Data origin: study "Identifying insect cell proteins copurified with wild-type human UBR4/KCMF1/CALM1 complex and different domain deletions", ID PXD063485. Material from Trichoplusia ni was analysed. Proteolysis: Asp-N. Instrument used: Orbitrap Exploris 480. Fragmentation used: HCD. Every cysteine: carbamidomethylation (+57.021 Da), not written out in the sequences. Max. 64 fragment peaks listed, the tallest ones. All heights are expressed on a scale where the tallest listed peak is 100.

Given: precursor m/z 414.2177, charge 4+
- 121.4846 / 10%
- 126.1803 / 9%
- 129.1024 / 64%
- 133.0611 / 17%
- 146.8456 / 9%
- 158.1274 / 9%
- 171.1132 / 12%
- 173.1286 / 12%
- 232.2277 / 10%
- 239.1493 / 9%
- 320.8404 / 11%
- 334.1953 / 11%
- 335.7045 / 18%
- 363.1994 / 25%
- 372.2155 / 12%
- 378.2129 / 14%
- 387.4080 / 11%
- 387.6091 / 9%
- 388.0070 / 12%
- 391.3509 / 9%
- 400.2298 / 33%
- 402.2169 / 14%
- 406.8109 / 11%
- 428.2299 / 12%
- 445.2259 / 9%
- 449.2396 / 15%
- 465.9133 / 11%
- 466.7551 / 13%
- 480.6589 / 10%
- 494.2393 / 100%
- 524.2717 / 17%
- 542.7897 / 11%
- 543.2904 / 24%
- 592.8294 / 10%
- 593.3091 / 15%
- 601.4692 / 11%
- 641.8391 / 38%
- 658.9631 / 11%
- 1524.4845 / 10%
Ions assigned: 320.8404 (b8³⁺); 363.1994 (y3); 428.2299 (y11³⁺); 494.2393 (y4); 524.2717 (b9²⁺); 542.7897 (y9²⁺); 593.3091 (y10²⁺); 641.8391 (y11²⁺)
Possible peptides:
#1 DQKPTPRHSIMTRS [secure, 99%]
Modifications: none
Precursor mass error: +0.0 ppm
Intensity explained: 34%
Bond coverage: 7 of 13
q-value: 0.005
From protein: Longitudinals lacking protein, isoforms F/I/K/T-like isoform X4 (LOC113498135, A0A7E5VZX1)
Position in protein: 252-265
Cleavage: one end was not made by the enzyme
Order not fixed by the main ion series: D1-K3, P6-H8, T12-S14